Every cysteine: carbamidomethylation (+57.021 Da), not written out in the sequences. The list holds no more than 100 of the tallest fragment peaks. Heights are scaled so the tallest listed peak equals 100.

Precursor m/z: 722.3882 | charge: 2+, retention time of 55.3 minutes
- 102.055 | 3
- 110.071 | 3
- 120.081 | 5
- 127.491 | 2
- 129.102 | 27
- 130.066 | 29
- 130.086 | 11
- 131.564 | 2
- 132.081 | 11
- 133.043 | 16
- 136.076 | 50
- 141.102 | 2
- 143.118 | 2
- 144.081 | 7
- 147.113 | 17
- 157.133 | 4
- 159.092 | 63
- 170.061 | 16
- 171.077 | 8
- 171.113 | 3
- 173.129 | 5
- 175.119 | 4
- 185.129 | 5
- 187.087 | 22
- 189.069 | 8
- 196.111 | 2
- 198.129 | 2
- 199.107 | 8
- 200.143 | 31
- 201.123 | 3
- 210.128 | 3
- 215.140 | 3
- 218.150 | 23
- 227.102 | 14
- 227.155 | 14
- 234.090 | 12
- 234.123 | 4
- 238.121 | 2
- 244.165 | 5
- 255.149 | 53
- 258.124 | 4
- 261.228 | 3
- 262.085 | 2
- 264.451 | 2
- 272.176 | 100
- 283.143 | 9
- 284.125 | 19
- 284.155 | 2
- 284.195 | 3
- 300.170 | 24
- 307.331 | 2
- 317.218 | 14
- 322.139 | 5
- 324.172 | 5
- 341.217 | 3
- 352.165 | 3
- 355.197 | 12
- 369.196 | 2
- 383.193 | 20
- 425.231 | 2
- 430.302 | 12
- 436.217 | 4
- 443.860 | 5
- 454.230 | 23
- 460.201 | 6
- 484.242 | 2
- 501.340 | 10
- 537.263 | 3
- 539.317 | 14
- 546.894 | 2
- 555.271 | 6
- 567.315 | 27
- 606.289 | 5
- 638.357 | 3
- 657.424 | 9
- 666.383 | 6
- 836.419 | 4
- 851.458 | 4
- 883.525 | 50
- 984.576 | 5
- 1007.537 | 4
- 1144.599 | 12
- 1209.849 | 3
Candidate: WLCTPEGVAIVAK
Estimated confidence: confident
Modifications: only the fixed ones
Elemental formula: C66H106N16O18S
Calculated monoisotopic mass: 1442.7592 Da
Explained intensity: 52%
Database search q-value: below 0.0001
Source protein: Probable sugar-binding periplasmic protein (FUT82_15225, A0A0B7GUY2)
Observed mass: 1442.762 Da
Order not shown by the fragments: W1-L2, P5-E6, G7-V8
Ion assignments: {"y1": 147.11, "y2": 218.15, "y3": 317.22, "y4": 430.30, "y5": 501.34, "y7": 657.42, "y9": 883.53, "y10": 984.58, "y11": 1144.60, "b2": 300.17, "b3": 460.20, "y1-H2O": 129.10, "y1-NH3": 130.09, "y2-NH3": 201.12, "a2": 272.18, "internal-PEG": 284.13, "internal-VAI": 284.20, "internal-GVAI": 341.22, "internal-PEGV": 383.19, "internal-PEGVA": 454.23, "internal-PEGVAI": 567.32, "E immonium": 102.06, "C(cam) immonium": 133.04, "W immonium": 159.09}

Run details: The peptides result from digestion with trypsin. Data acquired on Q Exactive.